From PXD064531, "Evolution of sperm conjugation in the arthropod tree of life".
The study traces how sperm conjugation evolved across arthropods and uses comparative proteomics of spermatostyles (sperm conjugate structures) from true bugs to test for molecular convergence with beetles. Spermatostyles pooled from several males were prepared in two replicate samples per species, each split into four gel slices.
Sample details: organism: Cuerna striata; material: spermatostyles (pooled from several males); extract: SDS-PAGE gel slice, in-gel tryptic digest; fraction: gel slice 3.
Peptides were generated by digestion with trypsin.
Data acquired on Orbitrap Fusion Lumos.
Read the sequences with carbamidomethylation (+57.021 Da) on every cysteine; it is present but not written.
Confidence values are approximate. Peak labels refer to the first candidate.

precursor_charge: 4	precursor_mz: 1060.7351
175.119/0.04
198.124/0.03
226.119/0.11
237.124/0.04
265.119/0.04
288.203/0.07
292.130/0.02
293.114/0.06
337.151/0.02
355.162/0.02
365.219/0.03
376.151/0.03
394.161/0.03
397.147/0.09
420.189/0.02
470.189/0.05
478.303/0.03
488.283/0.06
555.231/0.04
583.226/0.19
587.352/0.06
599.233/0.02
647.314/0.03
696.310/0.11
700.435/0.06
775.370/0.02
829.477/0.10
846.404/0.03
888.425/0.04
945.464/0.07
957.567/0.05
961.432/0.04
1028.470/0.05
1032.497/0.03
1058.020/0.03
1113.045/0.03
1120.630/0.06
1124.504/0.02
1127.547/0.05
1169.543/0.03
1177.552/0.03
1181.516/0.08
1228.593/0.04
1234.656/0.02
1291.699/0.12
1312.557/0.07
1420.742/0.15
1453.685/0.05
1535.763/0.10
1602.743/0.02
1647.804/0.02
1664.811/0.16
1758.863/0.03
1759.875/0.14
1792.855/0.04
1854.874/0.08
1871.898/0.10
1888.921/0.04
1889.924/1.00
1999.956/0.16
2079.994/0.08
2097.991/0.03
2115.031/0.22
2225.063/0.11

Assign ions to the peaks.
  175.12 y(1)+ +R
  288.20 y(2)+ +I
  488.28 y(4)+ +AE
  587.35 y(5)+ +V
  700.44 y(6)+ +I
  829.48 y(7)+ +E
  957.57 y(8)+ +K
  1120.63 y(9)+ +Y
  1291.70 y(11)+ +GN
  1420.74 y(12)+ +E
  1535.76 y(13)+ +D
  1664.81 y(14)+ +E
  1792.86 y(15)+ +Q
  1889.92 y(16)+ +P
  945.46 y(16)++
  2115.03 y(18)+ +PQ
  1058.02 y(18)++
  647.31 b(6)+
  775.37 b(7)+ +Q
  846.40 b(8)+ +A
  961.43 b(9)+ +D
  1124.50 b(10)+ +Y
  1181.52 b(11)+ +G
  1312.56 b(12)+ +M
  1647.80 y(14)-NH3+
  888.43 y(15)-NH3++
  1871.90 y(16)-H2O+
  1999.96 y(17)-H2O+
  2097.99 y(18)-NH3+
  2225.06 y(19)-H2O+
  1113.05 y(19)-H2O++
  1177.55 y(20)-H2O++
  198.12 int. QP-CO
  226.12 int. QP
  237.12 int. TY-CO
  265.12 int. TY
  292.13 int. QY
  293.11 int. YE
  337.15 int. EQP-H2O
  355.16 int. EQP
  376.15 int. YET-H2O
  394.16 int. YET
  420.19 int. QYQ
  470.19 int. PQED
  599.23 int. PQEDE

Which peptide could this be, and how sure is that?
- VAGQYQQADYGMYETYEQPQPQEDEGNYKEIVAEIR, probability 99%
Likely co-fragmented peptide: LASFVYGVMSHTEPPVTHTVAYNFQETR, 3+, precursor 1061.18. Ions: y(9)+ 1127.55, y(10)+ 1228.59, y(15)+ 1759.88, y(16)+ 1888.92